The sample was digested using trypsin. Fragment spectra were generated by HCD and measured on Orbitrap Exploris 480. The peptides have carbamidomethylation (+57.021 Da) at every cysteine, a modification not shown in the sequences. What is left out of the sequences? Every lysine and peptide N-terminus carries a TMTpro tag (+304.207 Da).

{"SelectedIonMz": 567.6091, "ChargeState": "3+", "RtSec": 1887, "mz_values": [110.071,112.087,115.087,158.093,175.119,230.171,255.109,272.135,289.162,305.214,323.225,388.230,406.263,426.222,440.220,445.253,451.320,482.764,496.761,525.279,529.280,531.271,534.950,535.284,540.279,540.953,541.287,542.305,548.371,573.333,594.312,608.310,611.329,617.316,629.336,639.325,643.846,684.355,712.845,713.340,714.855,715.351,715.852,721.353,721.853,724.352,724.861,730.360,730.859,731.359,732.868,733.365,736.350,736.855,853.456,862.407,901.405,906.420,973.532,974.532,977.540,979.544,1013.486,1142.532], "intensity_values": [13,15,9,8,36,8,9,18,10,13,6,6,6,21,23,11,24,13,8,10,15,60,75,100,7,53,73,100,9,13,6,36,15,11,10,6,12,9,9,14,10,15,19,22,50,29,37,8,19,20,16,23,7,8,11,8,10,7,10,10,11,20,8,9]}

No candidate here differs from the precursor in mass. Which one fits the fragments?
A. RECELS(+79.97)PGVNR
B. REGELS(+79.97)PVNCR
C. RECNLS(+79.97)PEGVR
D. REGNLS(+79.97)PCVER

Select A (RECELS(+79.97)PGVNR).

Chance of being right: 0.99
Peak identities: 542.31 (y5), 535.28 (p-H3PO4 3+ M+1), 534.95 (p-H3PO4 3+), 531.27 (b6-H3PO4 2+), 175.12 (y1), 608.31 (b8-H3PO4 2+), 440.22 (b4 2+), 733.37 (b3-NH3), 272.14 (y2-NH3), 112.09 (imm(R-NH3)), 611.33 (y6-H3PO4), 305.21 (tag ion), 573.33 (b2-NH3), 445.25 (y4), 853.46 (y8-H3PO4), 525.28 (y5-NH3), 289.16 (y2), 1142.53 (y10-H3PO4), 1013.49 (y9-H3PO4), 862.41 (b4-NH3), 158.09 (y1-NH3), 496.76 (b5 2+), 388.23 (y3)